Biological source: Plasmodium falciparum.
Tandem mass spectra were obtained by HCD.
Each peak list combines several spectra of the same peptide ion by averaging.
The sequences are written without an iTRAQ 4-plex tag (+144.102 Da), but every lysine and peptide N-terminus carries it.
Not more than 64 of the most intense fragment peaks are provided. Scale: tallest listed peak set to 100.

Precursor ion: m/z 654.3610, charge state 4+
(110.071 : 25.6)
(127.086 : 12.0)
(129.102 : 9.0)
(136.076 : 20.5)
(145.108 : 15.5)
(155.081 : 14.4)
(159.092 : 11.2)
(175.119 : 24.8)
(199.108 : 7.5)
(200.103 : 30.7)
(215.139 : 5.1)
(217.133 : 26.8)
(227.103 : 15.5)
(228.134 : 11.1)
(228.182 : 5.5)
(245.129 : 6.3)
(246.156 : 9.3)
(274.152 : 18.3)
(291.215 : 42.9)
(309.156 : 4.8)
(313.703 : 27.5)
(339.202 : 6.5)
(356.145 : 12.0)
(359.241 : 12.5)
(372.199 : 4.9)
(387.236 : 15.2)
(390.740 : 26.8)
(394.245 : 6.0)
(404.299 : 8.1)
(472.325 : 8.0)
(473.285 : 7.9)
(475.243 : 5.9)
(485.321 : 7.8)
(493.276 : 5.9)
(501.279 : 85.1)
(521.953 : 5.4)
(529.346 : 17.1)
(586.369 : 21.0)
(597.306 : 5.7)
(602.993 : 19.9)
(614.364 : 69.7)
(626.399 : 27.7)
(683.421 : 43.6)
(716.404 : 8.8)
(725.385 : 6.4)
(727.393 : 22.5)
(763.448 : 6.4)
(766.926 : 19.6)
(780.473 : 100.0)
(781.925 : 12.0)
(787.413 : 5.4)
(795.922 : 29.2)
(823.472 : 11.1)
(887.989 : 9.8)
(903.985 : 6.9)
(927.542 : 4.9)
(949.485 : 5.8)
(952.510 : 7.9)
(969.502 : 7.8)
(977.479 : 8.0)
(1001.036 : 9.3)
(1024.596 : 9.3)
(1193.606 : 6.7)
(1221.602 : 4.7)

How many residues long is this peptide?
22 amino acid residues.

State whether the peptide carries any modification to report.
Negative.

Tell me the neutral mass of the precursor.
2613.415 Da, obtained as 4 × (m/z − 1.00728).

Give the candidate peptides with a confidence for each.
ELNLPEEITNRHPFPGPGLAIR (near certain, 99%)

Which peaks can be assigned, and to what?
imm H at 110.07; internal PG-CO at 127.09; cleaved tag at 145.11; internal PG at 155.08; y1 at 175.12; internal PE-CO at 199.11; internal IT at 215.14; internal PF-CO at 217.13; internal PE at 227.10; internal LN at 228.13; internal PF at 245.13; a1 at 246.16; b1 at 274.15; internal PGPG at 309.16; y6++ at 313.70; internal PGLA at 339.20; internal PEE at 356.15; y3 at 359.24; internal TNR at 372.20; b2 at 387.24; y8++ at 390.74; y4 at 472.33; a3 at 473.29; internal PGPGLA at 493.28; b3 at 501.28; y5 at 529.35; a4 at 586.37; b4 at 614.36; y6 at 626.40; y7 at 683.42; y13++ at 716.40; b11++ at 727.39; y8-NH3 at 763.45; y14++ at 766.93; y8 at 780.47; b12-NH3++ at 787.41; b12++ at 795.92; y15++ at 823.47; y16++ at 887.99; y9 at 927.54; y17++ at 952.51; b7 at 969.50; y18++ at 1001.04; y10 at 1024.60

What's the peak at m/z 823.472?
The annotation at m/z 823.472 is y15++, which stands for the last 15 residues (ITNRHPFPGPGLAIR), charge 2+.

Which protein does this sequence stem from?
GMP synthase [glutamine-hydrolyzing] (GMPS, Q8IJR9), residues 420 to 441.

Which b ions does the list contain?
b1, b2, b3, b4, b7, b11 and b12.